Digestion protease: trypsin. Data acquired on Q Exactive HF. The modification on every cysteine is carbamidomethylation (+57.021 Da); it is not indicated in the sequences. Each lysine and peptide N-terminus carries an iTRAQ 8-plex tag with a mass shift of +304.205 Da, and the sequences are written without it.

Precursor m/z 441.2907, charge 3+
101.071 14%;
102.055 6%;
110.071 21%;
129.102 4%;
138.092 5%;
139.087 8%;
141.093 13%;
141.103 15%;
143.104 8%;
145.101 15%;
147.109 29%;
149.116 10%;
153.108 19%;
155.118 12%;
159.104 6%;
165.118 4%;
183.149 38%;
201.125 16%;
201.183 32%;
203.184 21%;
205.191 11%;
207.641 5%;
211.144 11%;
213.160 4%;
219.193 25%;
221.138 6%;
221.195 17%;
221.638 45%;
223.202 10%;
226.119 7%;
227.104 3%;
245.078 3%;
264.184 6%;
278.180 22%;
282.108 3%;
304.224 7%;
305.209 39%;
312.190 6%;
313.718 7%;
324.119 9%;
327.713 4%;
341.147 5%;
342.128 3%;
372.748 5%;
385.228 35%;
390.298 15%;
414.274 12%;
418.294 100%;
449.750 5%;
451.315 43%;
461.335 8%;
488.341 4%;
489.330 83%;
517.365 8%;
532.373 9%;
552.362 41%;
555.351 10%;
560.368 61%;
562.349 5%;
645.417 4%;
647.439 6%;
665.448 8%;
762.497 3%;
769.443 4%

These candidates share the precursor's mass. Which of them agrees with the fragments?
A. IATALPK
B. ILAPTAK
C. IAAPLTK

Candidate C. Matched b and y fragment ions: 3 for A, 2 for B and 7 for C.

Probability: 99%
Marked peaks: 305.209 is whole tag, 312.190 is internal-PLT, 372.748 is y4-H2O++, 390.298 is a1, 418.294 is b1, 451.315 is y1, 461.335 is a2, 489.330 is b2, 532.373 is a3, 552.362 is y2, 560.368 is b3, 647.439 is y3-H2O, 665.448 is y3, 762.497 is y4